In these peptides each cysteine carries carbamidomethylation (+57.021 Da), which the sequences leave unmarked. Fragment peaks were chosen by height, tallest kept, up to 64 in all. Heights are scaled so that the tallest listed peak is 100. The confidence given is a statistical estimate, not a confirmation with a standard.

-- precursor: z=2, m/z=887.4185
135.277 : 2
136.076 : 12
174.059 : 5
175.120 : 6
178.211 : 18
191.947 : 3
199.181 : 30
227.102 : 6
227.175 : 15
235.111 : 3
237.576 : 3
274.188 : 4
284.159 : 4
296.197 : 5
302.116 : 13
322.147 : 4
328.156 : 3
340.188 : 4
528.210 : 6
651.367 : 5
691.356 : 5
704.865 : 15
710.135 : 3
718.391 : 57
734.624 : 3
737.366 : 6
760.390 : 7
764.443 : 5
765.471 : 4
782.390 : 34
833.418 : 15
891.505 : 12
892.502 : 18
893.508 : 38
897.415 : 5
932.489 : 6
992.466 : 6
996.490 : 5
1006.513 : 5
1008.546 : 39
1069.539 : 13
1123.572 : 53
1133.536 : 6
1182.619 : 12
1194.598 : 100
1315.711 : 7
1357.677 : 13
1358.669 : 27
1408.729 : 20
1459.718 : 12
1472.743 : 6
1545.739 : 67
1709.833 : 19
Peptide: (+42.01)-MQPELHVDPSIYM(+15.99)R (very likely)
PTMs: acetylation on the N-terminus and oxidation on M13; Formula: C77H120N20O24S2; Mass error: -0.1 ppm; Bonds covered: 8 of 13; Source protein: Decapping nuclease (LOC113493555, A0A7E5VGF6); Residues: 1-14; Neutral mass: 1772.822 Da; Residues whose order the peaks leave open: P3-E4, P9-M13
Interpreted peaks:
  136.076 Y immonium
  174.059 b1
  175.120 y1
  302.116 b2
  528.210 b4
  718.391 y6-CH4SO
  782.390 y6
  833.418 y7-CH4SO
  897.415 y7
  932.489 y8-CH4SO
  992.466 b8
  996.490 y8
  1069.539 y9-CH4SO
  1133.536 y9
  1357.677 y11-H2O
  1408.729 y12-CH4SO
  1472.743 y12

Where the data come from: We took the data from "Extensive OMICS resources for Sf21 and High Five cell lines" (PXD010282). Species in the dataset: Spodoptera frugiperda and Trichoplusia ni. Enzyme used for proteolysis: trypsin. Multiply charged fragments may be listed at their singly charged m/z, since the data were charge-deconvoluted.